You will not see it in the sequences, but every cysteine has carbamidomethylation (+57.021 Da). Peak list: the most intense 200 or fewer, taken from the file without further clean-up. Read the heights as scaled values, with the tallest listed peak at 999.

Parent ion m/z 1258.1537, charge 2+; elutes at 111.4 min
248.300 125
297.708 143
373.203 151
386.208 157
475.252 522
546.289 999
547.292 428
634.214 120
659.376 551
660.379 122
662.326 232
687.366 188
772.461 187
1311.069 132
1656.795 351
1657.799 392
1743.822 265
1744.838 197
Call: [Delta:H(2)C(2)]-YTIAALLSPYSYSTTAVVTNPKE
Probability correct: 0.40
Assigned peaks: 373.203 (y3); 687.366 (y6); 1656.795 (y15); 1743.822 (y16); 475.252 (b4); 546.289 (b5); 659.376 (b6); 772.461 (b7); 386.208 (b3-18); 547.292 (b5 M+1); 660.379 (b6 M+1); 1657.799 (y15 M+1); 1744.838 (y16 M+1)

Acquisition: Sample from Homo sapiens. Experimental condition: material: wound fluid; clinical group: fingertip amputation wound; treatment: silicone finger cap. enzyme=trypsin. The spectra were recorded on Q Exactive HF.